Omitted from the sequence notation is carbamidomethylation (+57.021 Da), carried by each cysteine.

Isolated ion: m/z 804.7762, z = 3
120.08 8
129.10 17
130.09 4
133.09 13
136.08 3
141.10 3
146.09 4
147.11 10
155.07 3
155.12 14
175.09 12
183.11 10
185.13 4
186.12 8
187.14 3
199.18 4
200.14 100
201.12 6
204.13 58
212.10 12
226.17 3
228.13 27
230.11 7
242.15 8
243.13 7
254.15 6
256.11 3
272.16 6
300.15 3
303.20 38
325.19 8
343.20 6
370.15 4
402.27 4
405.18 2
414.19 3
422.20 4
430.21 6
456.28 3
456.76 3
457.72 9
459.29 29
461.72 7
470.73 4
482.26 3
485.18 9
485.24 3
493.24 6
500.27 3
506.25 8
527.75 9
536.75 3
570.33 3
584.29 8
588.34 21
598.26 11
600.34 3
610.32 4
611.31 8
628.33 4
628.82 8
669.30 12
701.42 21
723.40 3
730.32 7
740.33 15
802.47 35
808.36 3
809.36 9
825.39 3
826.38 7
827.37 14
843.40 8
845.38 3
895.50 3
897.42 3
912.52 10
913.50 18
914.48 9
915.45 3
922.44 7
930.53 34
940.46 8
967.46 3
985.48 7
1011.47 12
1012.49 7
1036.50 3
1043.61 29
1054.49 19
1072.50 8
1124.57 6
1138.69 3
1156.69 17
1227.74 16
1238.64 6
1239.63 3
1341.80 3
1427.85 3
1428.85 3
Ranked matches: {"NIW(ox)ANDLAASLALLQTLEGVVGK": "fairly high"}
Modifications: oxidation on W3 | Chemical formula: C108H178N28O34 | Precursor mass error: +0.3 ppm | Matched intensity: 69% | Bonds covered: 18 of 22 | From protein: 5-methyltetrahydropteroyltriglutamate--homocysteine S-methyltransferase (ER69, A0A3Q7ILD3) | Residues: 297-319 | Species: Solanum lycopersicum | Order taken from the database: N1-I2, A4-D6
Annotated peaks: 129.10 is y1-H2O | 130.09 is y1-NH3 | 147.11 is y1 | 183.11 is int SL-H2O | 185.13 is int LA | 186.12 is y2-H2O | 200.14 is a2 | 201.12 is int SL | 204.13 is y2 | 212.10 is int QT-H2O | 228.13 is b2 | 230.11 is int QT | 242.15 is int LQ | 243.13 is int LE | 254.15 is int ASL-H2O | 272.16 is int ASL | 300.15 is int DLA | 303.20 is y3 | 325.19 is int LQT-H2O | 343.20 is int LQT | 402.27 is y4 | 430.21 is b3 | 456.28 is int LLQT | 456.76 is y9-H2O++ | 459.29 is y5 | 570.33 is y6-H2O | 588.34 is y6 | 598.26 is b5-NH3 | 701.42 is y7 | 730.32 is b6 | 802.47 is y8 | 825.39 is b7-H2O | 826.38 is b7-NH3 | 843.40 is b7 | 897.42 is b8-NH3 | 912.52 is y9-H2O | 913.50 is y9-NH3 | 930.53 is y9 | 967.46 is b9-H2O | 985.48 is b9 | 1043.61 is y10 | 1054.49 is b10-H2O | 1072.50 is b10 | 1138.69 is y11-H2O | 1156.69 is y11 | 1227.74 is y12 | 1427.85 is y14 | 1428.85 is y14 isotope

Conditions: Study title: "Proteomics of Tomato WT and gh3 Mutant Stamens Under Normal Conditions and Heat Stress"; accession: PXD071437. Material from Solanum lycopersicum was analysed. The sample: strain: Micro-Tom; material: stamens from 10 mm floral buds. Digestion protease: trypsin. Source instrument: Q Exactive.